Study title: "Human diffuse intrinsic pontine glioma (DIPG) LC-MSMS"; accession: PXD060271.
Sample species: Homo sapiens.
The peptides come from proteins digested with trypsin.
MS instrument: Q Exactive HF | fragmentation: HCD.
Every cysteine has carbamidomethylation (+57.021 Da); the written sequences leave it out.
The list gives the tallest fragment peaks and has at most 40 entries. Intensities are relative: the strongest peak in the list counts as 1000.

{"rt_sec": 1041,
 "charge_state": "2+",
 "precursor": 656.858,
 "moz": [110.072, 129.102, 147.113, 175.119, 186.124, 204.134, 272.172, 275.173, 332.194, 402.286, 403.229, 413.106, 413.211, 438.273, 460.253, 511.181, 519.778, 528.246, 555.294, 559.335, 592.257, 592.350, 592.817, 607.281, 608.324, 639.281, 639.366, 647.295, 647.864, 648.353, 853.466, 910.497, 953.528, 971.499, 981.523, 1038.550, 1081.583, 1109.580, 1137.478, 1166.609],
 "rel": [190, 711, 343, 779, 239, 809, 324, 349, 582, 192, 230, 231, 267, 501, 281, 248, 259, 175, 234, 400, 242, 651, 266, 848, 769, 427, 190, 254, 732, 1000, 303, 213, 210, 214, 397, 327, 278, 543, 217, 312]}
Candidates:
1. RGKPASGAGAGAGAGK, 90%
Chemical formula: C53H93N21O18
Calculated mass: 1311.7007 Da
Share of listed intensity explained: 54%
Backbone bonds with an ion: 7 of 15
Protein's organism: Homo sapiens
Observed mass: 1311.701 Da
Order taken from the database: R1-K3, P4-A10
Matched peaks: 648.353 = precursor-NH3 2+, 204.134 = y2, 647.864 = precursor-H2O 2+, 129.102 = y1-H2O, 332.194 = y4, 1109.580 = b14, 981.523 = b12, 275.173 = y3, 147.113 = y1, 1038.550 = b13, 1166.609 = b15, 853.466 = b10, 460.253 = y6, 1081.583 = y14-H2O, 519.778 = b13 2+, 186.124 = y2-H2O, 555.294 = b14 2+, 403.229 = y5, 971.499 = y13, 910.497 = b11, 953.528 = a12